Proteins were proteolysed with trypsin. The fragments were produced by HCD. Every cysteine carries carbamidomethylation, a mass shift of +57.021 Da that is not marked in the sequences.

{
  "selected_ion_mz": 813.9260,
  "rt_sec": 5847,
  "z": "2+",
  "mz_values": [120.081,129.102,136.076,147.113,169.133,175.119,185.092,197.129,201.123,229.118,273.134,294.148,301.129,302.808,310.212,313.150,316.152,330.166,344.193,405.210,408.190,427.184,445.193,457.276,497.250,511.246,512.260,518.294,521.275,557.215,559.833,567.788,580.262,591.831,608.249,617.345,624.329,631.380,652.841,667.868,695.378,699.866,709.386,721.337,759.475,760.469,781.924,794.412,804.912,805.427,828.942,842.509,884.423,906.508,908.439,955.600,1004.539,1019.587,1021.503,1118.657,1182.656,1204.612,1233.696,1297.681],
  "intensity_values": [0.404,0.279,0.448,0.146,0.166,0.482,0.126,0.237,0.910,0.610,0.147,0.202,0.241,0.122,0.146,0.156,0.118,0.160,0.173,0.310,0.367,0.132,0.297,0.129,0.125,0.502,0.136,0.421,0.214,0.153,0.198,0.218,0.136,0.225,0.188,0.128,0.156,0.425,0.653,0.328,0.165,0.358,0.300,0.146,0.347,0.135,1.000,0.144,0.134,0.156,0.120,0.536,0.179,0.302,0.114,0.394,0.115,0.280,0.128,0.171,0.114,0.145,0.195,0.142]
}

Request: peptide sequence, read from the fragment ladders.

The 2+ precursor ion, m/z 813.9260, has neutral mass 1625.837 Da.

The y-ion series, read from the C-terminus, with a start of 19.018 (water plus a proton):
y1 175.119: +156.101 = R
y3 405.210: +230.091 = perhaps E + T, or M + V (order unknown)
y4 518.294: +113.084 = L/I
y5 631.380: +113.086 = L/I
y6 759.475: +128.095 = K
y7 906.508: +147.033 = M(+15.99)
y8 1019.587: +113.079 = L/I
y9 1182.656: +163.069 = Y
y10 1297.681: +115.025 = D
What remains between the final y ion and the whole peptide (MH+)? 329.16 = unidentified residues

b series, N-terminal end first, starting from the mass of a proton (1.007):
b2 229.118: +228.111 = perhaps D + L/I, or E + V, or M + P (order unknown)
b3 330.166: +101.048 = T
b4 445.193: +115.027 = D
b6 721.337: +276.144 = perhaps L/I + Y (order unknown)

Combined: {228.111}TDYLM[Oxidation]KLL{230.091}R. These steps give only the mass of each gap. L = Leu or Ile.

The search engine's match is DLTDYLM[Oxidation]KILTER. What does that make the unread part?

The gap of 228.111 is DL, calculated 228.111.
The gap of 230.091 is TE, calculated 230.090.
Its calculated mass is 1625.833 Da, and the precursor gives 1625.837.

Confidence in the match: 99%
Explained peaks:
* 781.924 = parent-CH4SO 2+
* 201.123 = a2
* 229.118 = b2
* 842.509 = y7-CH4SO
* 175.119 = y1
* 136.076 = Imm-Y
* 631.380 = y5
* 518.294 = y4
* 955.600 = y8-CH4SO
* 699.866 = y11 2+
* 759.475 = y6
* 667.868 = y11-CH4SO 2+
* 405.210 = y3
* 906.508 = y7
* 445.193 = b4
* 1019.587 = y8
* 591.831 = y9 2+
* 559.833 = y9-CH4SO 2+
* 1118.657 = y9-CH4SO
* 330.166 = b3
* 721.337 = b6
* 1297.681 = y10
* 804.912 = parent-H2O 2+
* 427.184 = b4-H2O
* 1182.656 = y9